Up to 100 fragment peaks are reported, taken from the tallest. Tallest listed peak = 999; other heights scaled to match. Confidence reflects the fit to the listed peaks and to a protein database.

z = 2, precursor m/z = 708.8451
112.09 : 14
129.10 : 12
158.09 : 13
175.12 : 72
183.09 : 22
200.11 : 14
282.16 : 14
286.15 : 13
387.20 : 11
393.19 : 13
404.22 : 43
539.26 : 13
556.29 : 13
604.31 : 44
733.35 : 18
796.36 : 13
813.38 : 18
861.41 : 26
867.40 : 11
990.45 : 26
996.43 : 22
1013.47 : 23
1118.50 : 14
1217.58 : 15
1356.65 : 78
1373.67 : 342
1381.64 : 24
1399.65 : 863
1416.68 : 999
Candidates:
1. (carb)-RVQEQEAETQR, good
Molecular formula: C55H93N21O23
Backbone bonds with an ion: 7 of 10
Stretches of unproven order: V2-Q3, A7-E8, T9-Q10
Peak labels:
175.12	y1 +R
404.22	y3 +TQ
604.31	y5 +AE
733.35	y6 +E
861.41	y7 +Q
990.45	y8 +E
1217.58	y10 +VQ
200.11	b1 +(carb)-R
556.29	b4 +VQE
813.38	b6 +QE
1013.47	b8 +AE
158.09	y1-NH3
286.15	y2-NH3
387.20	y3-NH3
282.16	b2-NH3
539.26	b4-NH3
796.36	b6-NH3
867.40	b7-NH3
996.43	b8-NH3
1416.68	prec
112.09	immonium R-NH3

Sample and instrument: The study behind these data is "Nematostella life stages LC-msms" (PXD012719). The analysed material came from Nematostella vectensis. Proteins were proteolysed with trypsin. The instrument used was Q Exactive. Peaks come from MaxQuant's processed lists, in which most multiply charged fragments are given as 1+.